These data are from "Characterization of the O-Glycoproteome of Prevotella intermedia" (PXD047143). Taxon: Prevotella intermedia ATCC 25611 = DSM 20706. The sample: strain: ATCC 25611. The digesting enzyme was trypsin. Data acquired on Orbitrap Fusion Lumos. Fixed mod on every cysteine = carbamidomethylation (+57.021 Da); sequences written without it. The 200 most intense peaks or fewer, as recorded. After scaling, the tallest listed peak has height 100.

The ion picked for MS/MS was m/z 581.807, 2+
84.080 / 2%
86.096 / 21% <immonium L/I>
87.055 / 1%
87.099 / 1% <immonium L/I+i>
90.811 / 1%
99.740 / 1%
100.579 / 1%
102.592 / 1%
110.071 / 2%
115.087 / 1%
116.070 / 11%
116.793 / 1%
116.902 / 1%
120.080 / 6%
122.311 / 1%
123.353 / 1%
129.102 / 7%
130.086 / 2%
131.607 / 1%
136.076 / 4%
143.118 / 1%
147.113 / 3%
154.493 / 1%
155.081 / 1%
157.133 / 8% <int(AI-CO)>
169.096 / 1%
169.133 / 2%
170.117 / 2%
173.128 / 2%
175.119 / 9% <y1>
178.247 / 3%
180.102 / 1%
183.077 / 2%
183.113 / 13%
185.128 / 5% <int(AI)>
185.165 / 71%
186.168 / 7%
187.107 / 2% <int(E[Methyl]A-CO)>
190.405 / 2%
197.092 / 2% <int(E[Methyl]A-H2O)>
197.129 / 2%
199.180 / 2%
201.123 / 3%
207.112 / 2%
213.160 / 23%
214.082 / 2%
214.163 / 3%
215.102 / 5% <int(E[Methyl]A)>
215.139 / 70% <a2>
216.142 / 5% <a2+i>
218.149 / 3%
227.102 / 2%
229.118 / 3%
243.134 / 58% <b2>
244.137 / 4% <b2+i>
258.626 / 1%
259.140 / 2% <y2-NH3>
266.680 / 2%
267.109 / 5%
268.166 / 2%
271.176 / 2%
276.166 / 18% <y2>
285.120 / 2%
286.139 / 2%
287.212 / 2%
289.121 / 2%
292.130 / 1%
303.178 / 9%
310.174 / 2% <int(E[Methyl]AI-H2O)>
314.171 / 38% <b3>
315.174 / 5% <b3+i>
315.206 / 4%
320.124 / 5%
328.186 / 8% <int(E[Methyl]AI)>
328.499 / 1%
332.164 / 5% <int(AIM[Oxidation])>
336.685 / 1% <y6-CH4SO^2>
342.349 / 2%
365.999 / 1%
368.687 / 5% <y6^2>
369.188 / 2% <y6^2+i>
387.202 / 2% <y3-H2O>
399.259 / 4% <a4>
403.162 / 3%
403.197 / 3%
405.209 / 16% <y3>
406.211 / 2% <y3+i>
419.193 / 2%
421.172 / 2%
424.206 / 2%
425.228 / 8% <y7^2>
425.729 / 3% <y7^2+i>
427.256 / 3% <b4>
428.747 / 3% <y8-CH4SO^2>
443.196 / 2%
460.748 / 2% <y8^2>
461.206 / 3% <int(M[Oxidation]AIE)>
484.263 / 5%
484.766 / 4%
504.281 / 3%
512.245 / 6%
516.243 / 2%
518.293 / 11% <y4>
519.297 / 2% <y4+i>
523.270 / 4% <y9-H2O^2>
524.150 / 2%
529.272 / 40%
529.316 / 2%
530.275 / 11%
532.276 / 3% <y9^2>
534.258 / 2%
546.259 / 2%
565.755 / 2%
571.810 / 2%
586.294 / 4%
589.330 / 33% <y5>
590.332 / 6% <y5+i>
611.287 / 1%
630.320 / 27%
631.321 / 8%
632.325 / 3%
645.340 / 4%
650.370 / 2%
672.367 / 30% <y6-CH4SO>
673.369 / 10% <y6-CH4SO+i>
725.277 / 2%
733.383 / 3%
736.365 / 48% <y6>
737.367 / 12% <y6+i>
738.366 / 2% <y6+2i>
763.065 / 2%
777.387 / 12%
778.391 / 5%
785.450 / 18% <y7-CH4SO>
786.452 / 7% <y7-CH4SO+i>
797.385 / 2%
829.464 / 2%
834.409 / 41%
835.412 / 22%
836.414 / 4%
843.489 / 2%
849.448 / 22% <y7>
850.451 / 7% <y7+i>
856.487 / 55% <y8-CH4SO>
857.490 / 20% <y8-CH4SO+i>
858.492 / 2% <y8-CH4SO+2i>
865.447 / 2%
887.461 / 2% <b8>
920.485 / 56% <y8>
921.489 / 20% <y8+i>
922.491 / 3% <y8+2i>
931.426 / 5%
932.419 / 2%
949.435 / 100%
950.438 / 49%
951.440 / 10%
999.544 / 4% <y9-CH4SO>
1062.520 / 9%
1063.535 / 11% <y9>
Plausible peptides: {"VE[Methyl]AIM[Oxidation]AIETR": 0.90}
Modifications: methylation on E2 and oxidation on M5
Theoretical neutral mass: 1161.6064 Da
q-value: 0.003
Observed mass: 1161.599 Da